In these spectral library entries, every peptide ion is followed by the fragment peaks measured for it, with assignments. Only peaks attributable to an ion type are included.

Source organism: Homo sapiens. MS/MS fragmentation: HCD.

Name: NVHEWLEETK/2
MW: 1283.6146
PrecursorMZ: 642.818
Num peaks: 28
110.072 52 immonium H
129.103 43 y1-H2O+
130.087 17 y1-NH3+
147.113 28 y1+
186.124 98 a2+
214.119 23 b2+
230.151 23 y2-H2O+
237.136 11 internal-VH
248.161 100 y2+
249.100 14 internal-HE-H2O
267.110 37 internal-HE
333.168 52 b3-H2O+
351.178 54 b3+
359.193 25 y3-H2O+
377.204 23 y3+
480.222 43 b4+
506.246 31 y4+
536.259 46 y8++
558.259 9 internal-EWLE
619.333 19 y5+
666.301 15 b5+
779.387 19 b6+
805.413 65 y6+
908.432 22 b7+
916.447 18 y7-H2O+
934.454 74 y7+
1037.470 23 b8+
1071.513 71 y8+
Certainty: 0.99

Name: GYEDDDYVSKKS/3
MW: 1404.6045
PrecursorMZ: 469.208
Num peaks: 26
136.076 92 immonium Y
193.097 100 a2+
203.066 2 internal-DD-CO
216.134 13 y2-H2O+
217.081 3 internal-ED-CO
221.092 15 b2+
227.066 8 internal-ED-H2O
231.061 7 internal-DD
234.145 17 y2+
245.076 2 internal-ED
344.230 2 y3-H2O+
346.087 9 internal-DDD
356.202 3 y6++
362.238 4 y3+
413.719 2 y7++
431.260 4 y4-H2O+
449.272 37 y4+
471.233 10 y8++
528.747 15 y9++
548.339 25 y5+
584.262 43 y10-H2O++
593.268 17 y10++
711.404 13 y6+
826.433 6 y7+
941.457 7 y8+
1056.489 2 y9+
Certainty: 0.99

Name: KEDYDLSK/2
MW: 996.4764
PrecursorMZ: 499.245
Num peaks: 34
129.102 100 y1-H2O+
130.086 27 y1-NH3+
136.076 16 immonium Y
147.113 35 y1+
173.130 2 internal-LS-CO
201.124 4 internal-LS
216.134 13 y2-H2O+
234.145 53 y2+
240.134 13 b2-H2O+
241.117 5 b2-NH3+
245.076 5 internal-ED
251.101 3 internal-DY-CO
258.145 4 b2+
279.098 13 internal-DY
329.218 3 y3-H2O+
347.229 39 y3+
356.146 3 b3-NH3+
373.171 5 b3+
394.123 18 internal-DYD
462.254 13 y4+
490.731 37 p-NH3++
508.240 3 a4+
523.165 10 internal-EDYD
536.237 4 b4+
625.318 18 y5+
633.252 5 b5-H2O+
634.236 20 b5-NH3+
651.259 27 b5+
740.347 48 y6+
764.347 10 b6+
833.371 3 b7-H2O+
834.357 4 b7-NH3+
851.369 18 b7+
869.386 82 y7+
Certainty: 0.99

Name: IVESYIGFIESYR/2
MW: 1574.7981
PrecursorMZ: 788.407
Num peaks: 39
120.081 6 immonium F
136.076 10 immonium Y
175.119 6 y1+
185.165 56 a2+
199.071 4 internal-ES-H2O
201.123 3 internal-VE-CO
213.160 40 b2+
217.082 4 internal-ES
229.118 8 internal-VE
251.103 5 internal-SY
298.141 5 internal-VES-H2O
316.150 4 internal-VES
318.183 3 internal-IGF
338.181 3 y2+
342.203 10 b3+
346.177 4 internal-SYI-H2O
362.135 10 internal-ESY-H2O
364.187 4 internal-SYI
380.145 5 internal-ESY
411.225 9 b4-H2O+
425.215 10 y3+
429.236 6 b4+
447.226 3 internal-GFIE
479.214 3 internal-VESY
493.230 6 internal-ESYI
554.255 9 y4+
564.304 5 a5+
574.290 7 y9++
592.299 6 b5+
667.338 15 y5+
814.411 15 y6+
871.431 100 y7+
984.516 59 y8+
1147.578 19 y9+
1234.610 33 y10+
1345.644 6 y11-H2O+
1346.636 7 y11-NH3+
1363.654 46 y11+
1462.719 3 y12+
Certainty: 0.99